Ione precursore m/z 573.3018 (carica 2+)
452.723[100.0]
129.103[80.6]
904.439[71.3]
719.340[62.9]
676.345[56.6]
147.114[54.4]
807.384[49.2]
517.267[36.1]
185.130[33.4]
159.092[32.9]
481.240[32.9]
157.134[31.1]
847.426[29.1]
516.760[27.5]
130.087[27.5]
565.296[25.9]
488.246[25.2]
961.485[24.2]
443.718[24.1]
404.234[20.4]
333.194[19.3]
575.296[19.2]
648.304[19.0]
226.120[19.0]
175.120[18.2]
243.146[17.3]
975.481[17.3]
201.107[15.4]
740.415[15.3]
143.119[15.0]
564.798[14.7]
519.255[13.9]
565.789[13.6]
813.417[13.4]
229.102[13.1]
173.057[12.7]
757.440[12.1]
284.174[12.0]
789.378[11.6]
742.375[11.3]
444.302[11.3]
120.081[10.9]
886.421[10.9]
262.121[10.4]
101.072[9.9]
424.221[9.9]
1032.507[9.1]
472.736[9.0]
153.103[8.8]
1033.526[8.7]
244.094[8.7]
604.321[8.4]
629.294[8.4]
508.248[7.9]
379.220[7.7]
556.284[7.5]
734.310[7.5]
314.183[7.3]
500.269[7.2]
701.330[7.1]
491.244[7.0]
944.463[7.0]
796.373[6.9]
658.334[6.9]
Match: LANKAEDAWK [near certain]
Modified residues: none | Monoisotopic mass: 1144.5877 Da | Mass error: +1.2 ppm | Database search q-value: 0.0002 | From protein: Outer membrane homotrimeric porin (C3Y92_01455, A0A4P6HHL4) | Residues: 480-489 | Order taken from the database: none
Annotated peaks: 147.114 -> y1; 333.194 -> y2; 404.234 -> y3; 519.255 -> y4; 648.304 -> y5; 719.340 -> y6; 847.426 -> y7; 424.221 -> y7^2; 961.485 -> y8; 481.240 -> y8^2; 1032.507 -> y9; 516.760 -> y9^2; 185.130 -> b2; 314.183 -> b6^2; 742.375 -> b7; 813.417 -> b8; 129.103 -> y1-18; 130.087 -> y1-17; 701.330 -> y6-18; 944.463 -> y8-17; 472.736 -> y8-17^2; 508.248 -> y9-17^2; 796.373 -> b8-17; 491.244 -> b9-18^2; 157.134 -> a2; 564.798 -> prec-17^2; 159.092 -> W immonium
Apparently also in the isolation window: GDAPMTSGFHK (2+, m/z 574.27): 173.057 -> b2; 244.094 -> b3; 284.174 -> y2; 575.296 -> y5; 676.345 -> y6; 807.384 -> y7; 904.439 -> y8; 975.481 -> y9

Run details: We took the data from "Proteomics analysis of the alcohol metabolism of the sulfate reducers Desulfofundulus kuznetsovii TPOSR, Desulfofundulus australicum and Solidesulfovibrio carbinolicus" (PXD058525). Conditions of this sample: material: cells; genotype: wild type; treatment: electron donor: methanol; dose: 20 mM; medium: sulfate basal medium with cobalt and vitamin B12; time: mid-exponential phase. Digestion was done with trypsin. The spectra come from Orbitrap Exploris 480, and fragmentation was by HCD.